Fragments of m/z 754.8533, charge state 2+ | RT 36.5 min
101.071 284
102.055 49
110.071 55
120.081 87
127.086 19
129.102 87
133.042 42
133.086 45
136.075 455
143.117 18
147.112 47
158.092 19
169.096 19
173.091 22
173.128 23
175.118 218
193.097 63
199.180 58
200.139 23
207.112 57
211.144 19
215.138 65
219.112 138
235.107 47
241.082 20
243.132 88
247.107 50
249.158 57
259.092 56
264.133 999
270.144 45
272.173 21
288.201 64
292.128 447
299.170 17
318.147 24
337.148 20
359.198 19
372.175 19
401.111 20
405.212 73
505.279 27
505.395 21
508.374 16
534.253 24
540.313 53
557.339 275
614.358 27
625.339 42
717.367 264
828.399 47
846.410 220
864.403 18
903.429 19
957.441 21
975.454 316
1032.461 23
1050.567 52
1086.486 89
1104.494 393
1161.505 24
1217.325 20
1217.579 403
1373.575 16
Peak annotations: 175.118 is y1 | 288.201 is y2 | 557.339 is y5 | 717.367 is y6 | 846.410 is y7 | 975.454 is y8 | 1104.494 is y9 | 1217.579 is y10 | 292.128 is b2 | 405.212 is b3 | 534.253 is b4 | 158.092 is y1-NH3 | 540.313 is y5-NH3 | 828.399 is y7-H2O | 957.441 is y8-H2O | 1086.486 is y9-H2O | 101.071 is a1 | 264.133 is a2 | 169.096 is internal PA | 173.091 is internal AT | 215.138 is internal TL | 241.082 is internal EE-H2O | 243.132 is internal LE | 259.092 is internal EE | 270.144 is internal PAT | 372.175 is internal LEE | 102.055 is Imm-E | 133.042 is Imm-C(cam) | 136.075 is Imm-Y
Matches:
1. [Carbamidomethyl]-AYLEEEC[Carbamidomethyl]PATLR, leaning, 65%

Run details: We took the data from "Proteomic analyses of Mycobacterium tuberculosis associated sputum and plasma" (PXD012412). Organisms in this study: Mycobacterium tuberculosis and Homo sapiens. Conditions of this sample: extract: FASP tryptic digest. The proteins had been digested by trypsin. The measurements used Q Exactive as the mass spectrometer and HCD for fragmentation.